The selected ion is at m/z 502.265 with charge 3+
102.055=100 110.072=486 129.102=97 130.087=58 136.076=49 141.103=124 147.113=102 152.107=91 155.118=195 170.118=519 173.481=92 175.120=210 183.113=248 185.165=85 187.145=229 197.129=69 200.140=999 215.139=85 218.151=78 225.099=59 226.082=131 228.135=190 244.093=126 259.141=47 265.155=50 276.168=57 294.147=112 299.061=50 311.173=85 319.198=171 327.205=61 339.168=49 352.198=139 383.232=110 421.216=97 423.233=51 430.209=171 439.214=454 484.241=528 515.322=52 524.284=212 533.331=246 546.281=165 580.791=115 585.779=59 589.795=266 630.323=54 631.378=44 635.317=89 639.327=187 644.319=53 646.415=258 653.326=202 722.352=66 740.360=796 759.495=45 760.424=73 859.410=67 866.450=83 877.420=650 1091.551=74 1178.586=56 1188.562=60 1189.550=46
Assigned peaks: 175.120 [y1] | 276.168 [y2] | 423.233 [y3] | 524.284 [y4] | 653.326 [y5] | 740.360 [y6] | 877.420 [y7] | 439.214 [y7^2] | 1091.551 [y8] | 546.281 [y8^2] | 1178.586 [y9] | 589.795 [y9^2] | 639.327 [y10^2] | 228.135 [b2] | 327.205 [b3] | 259.141 [y2-NH3] | 635.317 [y5-H2O] | 722.352 [y6-H2O] | 859.410 [y7-H2O] | 430.209 [y7-H2O^2] | 580.791 [y9-H2O^2] | 630.323 [y10-H2O^2] | 200.140 [a2] | 225.099 [internal HS] | 352.198 [internal K(hib)H] | 102.055 [imm E] | 110.072 [imm H]
Interpretation: NLVSK(hib)HSETFTR
Certainty: 0.90
PTMs: hydroxyisobutyrylation on K5; Molecular formula: C65H105N19O22; Theoretical neutral mass: 1503.7682 Da; Precursor neutral mass: 1503.773 Da; Order not fixed by the main ion series: N1-L2

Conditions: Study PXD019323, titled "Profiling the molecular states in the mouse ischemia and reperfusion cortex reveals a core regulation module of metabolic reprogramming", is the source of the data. The origin of the sample is Mus musculus. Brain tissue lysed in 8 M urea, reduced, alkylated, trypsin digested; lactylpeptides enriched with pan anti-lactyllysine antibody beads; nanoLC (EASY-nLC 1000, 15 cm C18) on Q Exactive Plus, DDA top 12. Enzyme used for proteolysis: trypsin. Mass spectrometer: Q Exactive Plus. Fragmentation method: HCD.